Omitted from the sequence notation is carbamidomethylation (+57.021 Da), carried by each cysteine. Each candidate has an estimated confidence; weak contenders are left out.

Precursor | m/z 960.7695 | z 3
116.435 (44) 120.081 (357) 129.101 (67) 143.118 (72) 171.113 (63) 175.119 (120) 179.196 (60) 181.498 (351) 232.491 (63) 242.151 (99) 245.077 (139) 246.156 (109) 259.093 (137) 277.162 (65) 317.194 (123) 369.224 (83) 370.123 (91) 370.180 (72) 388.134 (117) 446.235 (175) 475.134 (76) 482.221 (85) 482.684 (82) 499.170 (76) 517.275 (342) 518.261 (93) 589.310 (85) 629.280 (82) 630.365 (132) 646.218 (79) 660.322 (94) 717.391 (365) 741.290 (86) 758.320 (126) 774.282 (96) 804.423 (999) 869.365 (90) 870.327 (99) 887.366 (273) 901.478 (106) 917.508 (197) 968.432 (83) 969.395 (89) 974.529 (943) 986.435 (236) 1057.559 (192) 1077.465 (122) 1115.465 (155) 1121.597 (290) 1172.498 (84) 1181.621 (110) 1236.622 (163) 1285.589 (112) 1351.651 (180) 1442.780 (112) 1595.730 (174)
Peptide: QIEEEEEVEGLDEDDFGLSSLAEAAR
Estimated probability: 99%
Calculated mass: 2879.2832 Da; Error: +1.2 ppm; Protein: Sas10 C-terminal domain-containing protein (TGME49_316900, S8EQE2)
Marked peaks:
175.119 y1
246.156 y2
317.194 y3
446.235 y4
517.275 y5
630.365 y6
717.391 y7
804.423 y8
917.508 y9
974.529 y10
1121.597 y11
1236.622 y12
1351.651 y13
1595.730 y15
242.151 b2
629.280 b5
758.320 b6
887.366 b7
986.435 b8
1172.498 b10
1285.589 b11
482.221 b4-H2O
741.290 b6-NH3
968.432 b8-H2O
143.118 int(GL-CO)
171.113 int(GL)
245.077 int(DE)
259.093 int(EE)
370.123 int(EEE-H2O)
388.134 int(EEE)
475.134 int(DEDD)
120.081 F immonium

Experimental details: Origin (species): Toxoplasma gondii ME49. Experimental condition: strain: ME49; extract: in-gel tryptic digest. Proteins were cut into peptides with trypsin. MS/MS acquired on Orbitrap Eclipse.